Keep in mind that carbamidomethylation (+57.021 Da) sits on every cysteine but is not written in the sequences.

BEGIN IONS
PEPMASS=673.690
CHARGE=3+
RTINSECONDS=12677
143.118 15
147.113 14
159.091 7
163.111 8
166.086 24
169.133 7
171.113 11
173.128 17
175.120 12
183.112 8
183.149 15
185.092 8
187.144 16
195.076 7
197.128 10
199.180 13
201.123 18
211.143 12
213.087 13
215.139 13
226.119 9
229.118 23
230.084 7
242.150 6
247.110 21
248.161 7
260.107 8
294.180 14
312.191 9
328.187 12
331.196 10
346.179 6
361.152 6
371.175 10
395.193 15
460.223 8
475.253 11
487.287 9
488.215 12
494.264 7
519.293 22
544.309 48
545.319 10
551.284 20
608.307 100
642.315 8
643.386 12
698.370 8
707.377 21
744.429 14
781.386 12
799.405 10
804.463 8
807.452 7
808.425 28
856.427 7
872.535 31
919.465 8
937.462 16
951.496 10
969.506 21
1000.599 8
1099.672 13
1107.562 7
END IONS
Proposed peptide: LDVCPLTLGIETVGGVM(+15.99)TK, 0.99
PTMs: oxidation on M17
Molecular formula: C87H151N21O29S2
Calculated monoisotopic mass: 2018.0428 Da
Explained intensity: 67%
Cleavages seen: 15 of 18
Observed mass: 2018.048 Da
Order not shown by the fragments: L1-D2, P5-T7
Assigned peaks: 143.12 is int LG-CO; 147.11 is y1+; 171.11 is int LG; 183.15 is int PL-CO; 187.14 is int LT-CO; 197.13 is int LT-H2O; 201.12 is a2+; 211.14 is int PL; 215.14 is int LT; 229.12 is b2+; 247.11 is int VM(+15.99); 248.16 is y2+; 260.11 is int VC; 294.18 is int PLT-H2O; 312.19 is int PLT; 328.19 is b3+; 331.20 is y3-CH4SO+; 361.15 is int GGVM(+15.99); 371.18 is int CPL; 395.19 is y3+; 460.22 is y9-H2O++; 487.29 is y5-CH4SO+; 488.22 is b4+; 494.26 is y4+; 544.31 is y6-CH4SO+; 551.28 is y5+; 608.31 is y6+; 707.38 is y7+; 744.43 is y8-CH4SO+; 781.39 is b7-H2O+; 799.41 is b7+; 808.43 is y8+; 919.47 is y9-H2O+; 937.46 is y9+; 951.50 is b9-H2O+; 969.51 is b9+; 1107.56 is y11+

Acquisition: Material from Homo sapiens was analysed. Recorded for this sample: material: cell line; strain: JHOS2. Peptide fragmentation: HCD.